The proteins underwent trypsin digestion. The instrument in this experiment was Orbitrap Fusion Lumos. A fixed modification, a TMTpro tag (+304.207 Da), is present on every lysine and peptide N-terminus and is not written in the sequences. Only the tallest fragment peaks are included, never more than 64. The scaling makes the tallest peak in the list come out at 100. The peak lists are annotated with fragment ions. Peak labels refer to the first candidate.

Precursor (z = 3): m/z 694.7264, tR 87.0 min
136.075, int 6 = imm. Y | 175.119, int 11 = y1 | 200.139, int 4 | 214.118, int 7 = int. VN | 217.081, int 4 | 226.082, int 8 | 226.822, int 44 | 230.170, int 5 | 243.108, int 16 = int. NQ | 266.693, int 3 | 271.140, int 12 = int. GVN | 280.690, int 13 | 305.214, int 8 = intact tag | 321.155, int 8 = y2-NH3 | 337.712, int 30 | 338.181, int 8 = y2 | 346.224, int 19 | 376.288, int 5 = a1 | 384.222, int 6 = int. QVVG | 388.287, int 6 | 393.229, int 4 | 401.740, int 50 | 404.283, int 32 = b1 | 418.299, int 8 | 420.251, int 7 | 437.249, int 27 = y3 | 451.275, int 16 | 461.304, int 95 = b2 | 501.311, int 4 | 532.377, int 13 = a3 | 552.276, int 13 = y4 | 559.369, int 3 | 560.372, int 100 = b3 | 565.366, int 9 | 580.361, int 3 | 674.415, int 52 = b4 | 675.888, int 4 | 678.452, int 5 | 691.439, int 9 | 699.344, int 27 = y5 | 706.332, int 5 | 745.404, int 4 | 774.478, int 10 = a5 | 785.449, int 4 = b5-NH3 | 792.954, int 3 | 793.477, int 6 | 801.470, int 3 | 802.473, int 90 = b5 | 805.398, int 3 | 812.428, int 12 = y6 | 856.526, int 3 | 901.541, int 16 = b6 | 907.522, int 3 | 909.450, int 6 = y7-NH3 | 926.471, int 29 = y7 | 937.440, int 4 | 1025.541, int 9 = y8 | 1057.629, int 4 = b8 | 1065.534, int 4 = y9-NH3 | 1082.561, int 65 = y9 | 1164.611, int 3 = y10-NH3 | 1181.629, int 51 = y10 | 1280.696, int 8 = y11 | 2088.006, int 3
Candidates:
1) VGVNQVVGVNLFDVYR (0.99)
Mods: only the fixed ones
Calculated mass: 2081.1594 Da
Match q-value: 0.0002
Residues the ladder does not order: none